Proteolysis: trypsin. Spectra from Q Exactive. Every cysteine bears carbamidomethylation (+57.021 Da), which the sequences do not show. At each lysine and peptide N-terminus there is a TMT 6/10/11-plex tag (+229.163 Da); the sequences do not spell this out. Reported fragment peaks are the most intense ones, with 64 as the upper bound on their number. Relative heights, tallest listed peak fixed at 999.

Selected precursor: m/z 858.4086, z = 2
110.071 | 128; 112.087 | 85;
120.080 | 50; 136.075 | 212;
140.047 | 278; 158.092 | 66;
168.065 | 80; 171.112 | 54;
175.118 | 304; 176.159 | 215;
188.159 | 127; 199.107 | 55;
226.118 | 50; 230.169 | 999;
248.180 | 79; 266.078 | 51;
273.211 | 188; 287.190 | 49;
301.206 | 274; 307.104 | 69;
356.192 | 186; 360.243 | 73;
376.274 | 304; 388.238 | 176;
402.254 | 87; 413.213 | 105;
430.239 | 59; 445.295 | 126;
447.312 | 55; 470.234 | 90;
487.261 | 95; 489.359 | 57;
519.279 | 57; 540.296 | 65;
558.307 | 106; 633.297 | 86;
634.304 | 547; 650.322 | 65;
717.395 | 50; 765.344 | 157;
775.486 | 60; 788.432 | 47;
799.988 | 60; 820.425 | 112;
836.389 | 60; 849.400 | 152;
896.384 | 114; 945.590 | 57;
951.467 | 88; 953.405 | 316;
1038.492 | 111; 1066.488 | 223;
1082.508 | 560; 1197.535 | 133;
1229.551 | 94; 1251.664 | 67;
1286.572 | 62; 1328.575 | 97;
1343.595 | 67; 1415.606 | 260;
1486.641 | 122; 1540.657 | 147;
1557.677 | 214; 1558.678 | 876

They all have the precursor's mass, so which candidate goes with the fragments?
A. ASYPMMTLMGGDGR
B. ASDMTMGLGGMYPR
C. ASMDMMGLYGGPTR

ASMDMMGLYGGPTR (C). b and y ions matched in the spectrum: 5 for A, 7 for B and 21 for C.

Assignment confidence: 0.99
What each peak is:
230.169  tag ion
1082.508  y10
634.304  b4
953.405  b7
175.118  y1
301.206  b1
1415.606  y13
1066.488  b8
136.075  immonium Y
273.211  a1
356.192  y3-17
388.238  b2
765.344  b5
849.400  prec-18^2+
1197.535  y11
896.384  b6
820.425  y8
1038.492  a8
413.213  y4-17
1328.575  y12
487.261  y5
1229.551  b9
470.234  y5-17
951.467  y9
633.297  y6-17
112.087  immonium R-17
360.243  a2
1343.595  b11
158.092  y1-17
650.322  y6
1286.572  b10
430.239  y4
519.279  b3
199.107  int. PT
171.112  int. GL